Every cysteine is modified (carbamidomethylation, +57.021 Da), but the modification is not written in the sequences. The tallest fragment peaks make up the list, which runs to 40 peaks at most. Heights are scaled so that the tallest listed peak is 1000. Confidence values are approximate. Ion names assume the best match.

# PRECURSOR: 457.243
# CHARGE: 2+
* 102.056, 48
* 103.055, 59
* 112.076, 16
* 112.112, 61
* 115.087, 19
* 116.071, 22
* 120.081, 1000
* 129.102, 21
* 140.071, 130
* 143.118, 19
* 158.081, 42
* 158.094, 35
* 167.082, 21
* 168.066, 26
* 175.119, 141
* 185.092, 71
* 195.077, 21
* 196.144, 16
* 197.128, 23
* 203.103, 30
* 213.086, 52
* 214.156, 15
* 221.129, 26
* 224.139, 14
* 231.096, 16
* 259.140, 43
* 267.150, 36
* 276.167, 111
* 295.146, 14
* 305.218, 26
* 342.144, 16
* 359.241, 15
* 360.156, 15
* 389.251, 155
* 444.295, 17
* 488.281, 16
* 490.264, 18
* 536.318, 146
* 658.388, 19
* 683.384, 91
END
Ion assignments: 175.119 = y1 +R | 276.167 = y2 +T | 389.251 = y3 +L | 536.318 = y4 +F | 683.384 = y5 +F | 231.096 = b2 +ET | 158.094 = y1-NH3 | 259.140 = y2-NH3 | 213.086 = b2-H2O | 360.156 = b3-H2O | 102.056 = a1 | 203.103 = a2 | 267.150 = FF-CO internal | 295.146 = FF internal | 120.081 = immonium F
What it could be:
- ETFFLTR, 99%
Modifications: none
Formula: C43H64N10O12
Calculated mass: 912.4705 Da
Intensity explained: 72%
Backbone bonds with an ion: 5 of 6
From protein: mannose-1-phosphate guanylyltransferase (manC2, Q0K7P0)
Location: 61-67

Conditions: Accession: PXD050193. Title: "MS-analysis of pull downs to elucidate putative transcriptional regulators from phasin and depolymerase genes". The biological material was derived from Cupriavidus necator H16. The sample: strain: Re2058/pCB113 (derived from H16); material: promoter pull-down eluate from crude protein extract; medium: mineral salts medium with canola oil and urea; treatment: promoter DNA pull-down. The digestion used trypsin. Recorded on Q Exactive HF. Peaks come from MaxQuant's processed lists, in which most multiply charged fragments are given as 1+.